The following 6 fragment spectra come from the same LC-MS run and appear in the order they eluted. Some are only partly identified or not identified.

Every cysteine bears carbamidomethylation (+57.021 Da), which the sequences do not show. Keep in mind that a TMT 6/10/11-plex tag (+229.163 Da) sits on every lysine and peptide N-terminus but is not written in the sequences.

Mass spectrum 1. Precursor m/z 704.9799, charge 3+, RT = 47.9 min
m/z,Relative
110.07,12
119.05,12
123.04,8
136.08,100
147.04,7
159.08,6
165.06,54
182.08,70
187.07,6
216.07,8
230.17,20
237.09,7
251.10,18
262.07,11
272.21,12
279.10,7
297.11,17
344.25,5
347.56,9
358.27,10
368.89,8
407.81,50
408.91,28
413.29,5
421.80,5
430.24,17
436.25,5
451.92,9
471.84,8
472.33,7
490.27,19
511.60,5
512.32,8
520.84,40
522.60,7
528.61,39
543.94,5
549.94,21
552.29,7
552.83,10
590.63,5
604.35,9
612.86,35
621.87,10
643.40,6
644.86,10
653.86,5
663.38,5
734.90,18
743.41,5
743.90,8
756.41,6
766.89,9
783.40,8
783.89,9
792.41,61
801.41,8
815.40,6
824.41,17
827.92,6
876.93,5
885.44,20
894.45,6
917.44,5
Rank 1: RKVM(+15.99)DS(+79.97)DEDDADY (confidence 99%)
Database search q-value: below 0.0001
Protein match: Programmed cell death protein 5 (Pdcd5, P56812)
Fragment matches: 136.08 immonium Y; 182.08 y1; 230.17 cleaved tag; 297.11 y2; 824.41 b10-98^2; 358.27 a1; 644.86 b7-98^2; 552.83 b5^2; 766.89 b9-98^2; 279.10 y2-18; 413.29 b3-17^2; 917.44 b12-98^2; 421.80 b3^2

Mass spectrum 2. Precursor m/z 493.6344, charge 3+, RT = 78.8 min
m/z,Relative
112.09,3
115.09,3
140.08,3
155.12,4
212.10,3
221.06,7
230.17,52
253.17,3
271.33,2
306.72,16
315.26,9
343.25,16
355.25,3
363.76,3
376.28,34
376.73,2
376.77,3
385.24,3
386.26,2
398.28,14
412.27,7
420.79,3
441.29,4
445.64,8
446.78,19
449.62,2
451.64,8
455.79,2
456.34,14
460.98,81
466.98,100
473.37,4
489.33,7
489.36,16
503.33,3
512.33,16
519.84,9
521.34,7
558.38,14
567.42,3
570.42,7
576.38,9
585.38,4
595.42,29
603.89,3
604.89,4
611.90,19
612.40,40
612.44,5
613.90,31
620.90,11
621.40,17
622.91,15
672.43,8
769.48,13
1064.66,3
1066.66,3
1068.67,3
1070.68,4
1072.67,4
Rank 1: LLRPNS(+79.97)LK (confidence 99%)
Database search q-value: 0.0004
Protein match: MAP kinase-activating death domain protein (Madd, Q80U28)
Fragment matches: 460.98 precursor-98^3; 230.17 cleaved tag; 376.28 y1; 595.42 b3-17; 446.78 b6-98^2; 343.25 b1; 489.36 y2; 306.72 b3^2; 456.34 b2; 558.38 y3-98; 769.48 y5-98; 519.84 y7-98^2; 315.26 a1; 672.43 y4-98; 412.27 b5^2; 612.44 b3; 385.24 y5-98^2; 112.09 immonium R-17; 212.10 internal PN; 355.25 b4^2; 503.33 b7-98^2

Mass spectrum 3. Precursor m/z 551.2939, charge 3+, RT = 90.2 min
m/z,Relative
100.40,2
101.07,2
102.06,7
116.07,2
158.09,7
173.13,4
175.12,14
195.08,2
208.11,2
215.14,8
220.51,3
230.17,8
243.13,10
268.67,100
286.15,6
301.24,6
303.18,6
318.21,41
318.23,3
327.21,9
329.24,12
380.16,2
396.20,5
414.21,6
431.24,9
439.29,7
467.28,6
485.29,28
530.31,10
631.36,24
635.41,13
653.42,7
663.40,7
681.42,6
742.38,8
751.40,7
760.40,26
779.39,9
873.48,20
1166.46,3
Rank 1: VSS(+79.97)PVLETVQQR (confidence 85%); else VS(+79.97)SPVLETVQQR (confidence 15%)
Protein match: Serine/arginine repetitive matrix protein 2 (Srrm2, Q8BTI8)
Fragment matches, assuming the first: 485.29 b3-98; 760.40 y6; 631.36 y5; 873.48 y7; 175.12 y1; 329.24 b1; 530.31 y4; 243.13 internal LE; 779.39 b5; 431.24 y3; 742.38 y6-18; 230.17 cleaved tag; 215.14 internal LE-28; 751.40 a5; 102.06 immonium E; 158.09 y1-17; 303.18 y2; 681.42 b5-98; 286.15 y2-17; 301.24 a1; 414.21 y3-17; 101.07 immonium Q

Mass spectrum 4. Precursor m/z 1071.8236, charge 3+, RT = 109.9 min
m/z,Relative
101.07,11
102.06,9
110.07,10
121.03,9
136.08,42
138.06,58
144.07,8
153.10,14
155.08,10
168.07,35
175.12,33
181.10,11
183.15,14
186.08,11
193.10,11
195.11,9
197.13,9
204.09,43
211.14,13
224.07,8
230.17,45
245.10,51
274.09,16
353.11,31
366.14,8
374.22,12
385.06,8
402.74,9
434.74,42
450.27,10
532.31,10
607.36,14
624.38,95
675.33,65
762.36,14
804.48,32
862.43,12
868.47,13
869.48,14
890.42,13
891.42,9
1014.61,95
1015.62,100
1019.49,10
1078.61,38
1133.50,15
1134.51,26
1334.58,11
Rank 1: GSWDSQQDGSGY(+79.97)ESDGAVPLPM(+15.99)PGPVVR (confidence 45%); else GSWDSQQDGSGYES(+79.97)DGAVPLPM(+15.99)PGPVVR (confidence 35%); else GSWDSQQDGS(+79.97)GYESDGAVPLPM(+15.99)PGPVVR (confidence 5%)
Protein match: Rho GTPase-activating protein 39 (Arhgap39, P59281)
Fragment matches, assuming the first: 1015.62 y10-64 M+1; 624.38 y6; 1014.61 y10-64; 675.33 b4; 230.17 cleaved tag; 136.08 immonium Y; 434.74 y8^2; 1078.61 y10; 175.12 y1; 804.48 y8-64; 1133.50 b8; 762.36 b5; 869.48 y8 M+1; 607.36 y6-17; 890.42 b6; 868.47 y8; 862.43 a6; 374.22 b2; 1334.58 b11; 101.07 immonium Q; 450.27 internal PGPVV; 532.31 a3; 102.06 immonium E; 402.74 y8-64^2

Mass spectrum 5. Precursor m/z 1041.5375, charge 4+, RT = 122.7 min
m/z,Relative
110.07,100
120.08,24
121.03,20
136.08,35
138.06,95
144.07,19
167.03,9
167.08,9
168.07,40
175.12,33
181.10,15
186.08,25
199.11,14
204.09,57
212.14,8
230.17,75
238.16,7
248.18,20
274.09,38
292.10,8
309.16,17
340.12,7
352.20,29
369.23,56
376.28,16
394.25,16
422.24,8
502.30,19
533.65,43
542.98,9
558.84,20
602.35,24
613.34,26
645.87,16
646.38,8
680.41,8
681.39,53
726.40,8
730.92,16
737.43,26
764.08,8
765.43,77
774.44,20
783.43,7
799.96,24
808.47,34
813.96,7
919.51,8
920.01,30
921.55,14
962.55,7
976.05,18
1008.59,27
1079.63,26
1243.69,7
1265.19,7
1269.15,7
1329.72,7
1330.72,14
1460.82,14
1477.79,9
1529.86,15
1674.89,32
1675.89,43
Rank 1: SAEKELSSAVS(+79.97)PPNLHSDTPTFSYASLAGPTIPPR (confidence 98%)
Protein match: Microtubule-associated protein 1A (Map1a, Q9QYR6)
Fragment matches: 110.07 immonium H; 765.43 b11-98^2; 230.17 cleaved tag; 369.23 y3; 681.39 b9^2; 1675.89 y16 M+1; 136.08 immonium Y; 808.47 y8; 175.12 y1; 1674.89 y16; 352.20 y3-17; 1008.59 y10; 1079.63 y11; 737.43 y7; 613.34 y12-17^2; 602.35 b7^2; 120.08 immonium F; 558.84 b6^2; 502.30 b5^2; 976.05 b15-98^2; 309.16 internal PPN; 645.87 b8^2; 730.92 b10^2; 181.10 internal TP-18; 1529.86 b11-98; 199.11 internal TP; 921.55 y9; 680.41 y6; 919.51 b14-98^2; 422.24 internal PPNL; 1329.72 y13; 813.96 b12-98^2; 340.12 internal HSD

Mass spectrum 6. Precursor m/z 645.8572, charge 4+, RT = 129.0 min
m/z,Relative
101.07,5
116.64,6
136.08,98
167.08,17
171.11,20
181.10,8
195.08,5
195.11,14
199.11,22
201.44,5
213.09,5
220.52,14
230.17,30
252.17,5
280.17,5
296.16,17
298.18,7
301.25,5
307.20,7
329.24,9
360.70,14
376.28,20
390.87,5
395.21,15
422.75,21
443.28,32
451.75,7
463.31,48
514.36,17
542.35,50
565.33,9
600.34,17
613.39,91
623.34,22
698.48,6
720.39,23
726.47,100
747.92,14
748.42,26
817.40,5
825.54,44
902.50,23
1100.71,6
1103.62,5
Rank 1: VNVALVYPPTPTVIS(+79.97)PCSK (confidence 99%)
Protein match: Malignant fibrous histiocytoma-amplified sequence 1 homolog (Mfhas1, Q3V1N1)
Fragment matches: 726.47 b5; 136.08 immonium Y; 613.39 b4; 542.35 b3; 463.31 y2; 825.54 b6; 443.28 b2; 230.17 cleaved tag; 720.39 y4; 902.50 y6-98; 623.34 y3; 199.11 internal PT; 171.11 internal VA; 376.28 y1; 296.16 internal PPT; 600.34 y9-98^2; 514.36 a3; 395.21 y5-98^2; 747.92 y12-98^2; 195.11 internal PP; 360.70 y4^2; 329.24 b1; 181.10 internal PT-18; 298.18 internal PTV; 451.75 y6-98^2; 698.48 a5; 301.25 a1; 280.17 internal PTV-18

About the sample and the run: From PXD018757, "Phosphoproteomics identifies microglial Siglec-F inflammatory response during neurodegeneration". The sample derives from Mus musculus. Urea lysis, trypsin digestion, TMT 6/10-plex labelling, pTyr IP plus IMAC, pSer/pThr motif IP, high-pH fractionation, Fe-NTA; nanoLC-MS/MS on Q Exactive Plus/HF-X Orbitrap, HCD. The sample: method: TMT labelled, phosphopeptide enrichment, LC-MS/MS. Peptides were generated by digestion with trypsin. Fragmented by HCD.